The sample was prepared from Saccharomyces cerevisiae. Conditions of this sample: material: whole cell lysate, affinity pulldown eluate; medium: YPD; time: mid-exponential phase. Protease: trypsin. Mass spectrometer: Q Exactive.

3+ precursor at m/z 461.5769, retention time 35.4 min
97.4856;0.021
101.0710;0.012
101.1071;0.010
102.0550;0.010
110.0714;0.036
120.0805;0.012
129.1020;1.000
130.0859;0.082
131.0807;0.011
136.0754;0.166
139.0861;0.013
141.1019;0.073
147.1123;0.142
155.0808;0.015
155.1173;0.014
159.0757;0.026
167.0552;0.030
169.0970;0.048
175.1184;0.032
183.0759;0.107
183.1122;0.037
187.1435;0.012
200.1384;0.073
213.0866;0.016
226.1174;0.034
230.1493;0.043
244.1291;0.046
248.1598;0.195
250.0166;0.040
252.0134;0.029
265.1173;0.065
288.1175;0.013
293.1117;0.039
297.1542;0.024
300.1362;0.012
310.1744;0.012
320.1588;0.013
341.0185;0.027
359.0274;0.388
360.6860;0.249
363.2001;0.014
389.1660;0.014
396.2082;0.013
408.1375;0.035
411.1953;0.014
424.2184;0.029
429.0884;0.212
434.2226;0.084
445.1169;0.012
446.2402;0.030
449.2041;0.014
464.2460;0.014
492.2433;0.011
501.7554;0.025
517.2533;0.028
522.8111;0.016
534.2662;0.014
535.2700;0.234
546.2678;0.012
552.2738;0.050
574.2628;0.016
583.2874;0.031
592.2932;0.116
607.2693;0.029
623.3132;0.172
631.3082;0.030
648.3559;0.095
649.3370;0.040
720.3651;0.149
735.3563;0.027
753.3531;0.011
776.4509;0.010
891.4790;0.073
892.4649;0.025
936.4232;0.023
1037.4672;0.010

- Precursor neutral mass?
  Result 1381.709 Da; calc: (m/z − 1.00728) × 3.

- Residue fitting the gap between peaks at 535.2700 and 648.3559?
  Taking the difference yields 113.0859, in agreement with leucine or isoleucine (L/I), residue mass 113.0841.

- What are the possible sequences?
  * AKYEDKLTGETK: 0.99

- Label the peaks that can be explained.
  129.1020,y1-H2O
535.2700,y5
248.1598,y2
136.0754,imm. Y
147.1123,y1
592.2932,y10(2+)
648.3559,y6
434.2226,y4
130.0859,y1-NH3
891.4790,y8
200.1384,b2
230.1493,y2-H2O
183.1122,b2-NH3
408.1375,YED internal
583.2874,y10-H2O(2+)
446.2402,y8(2+)
607.2693,b5
501.7554,y9-H2O(2+)
464.2460,a4
389.1660,TGET internal
363.2001,b3
288.1175,TGE internal
492.2433,b4
102.0550,imm. E
776.4509,y7
101.1071,imm. K

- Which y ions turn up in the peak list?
  y1, y2, y4, y5, y6, y7, y8 and y10.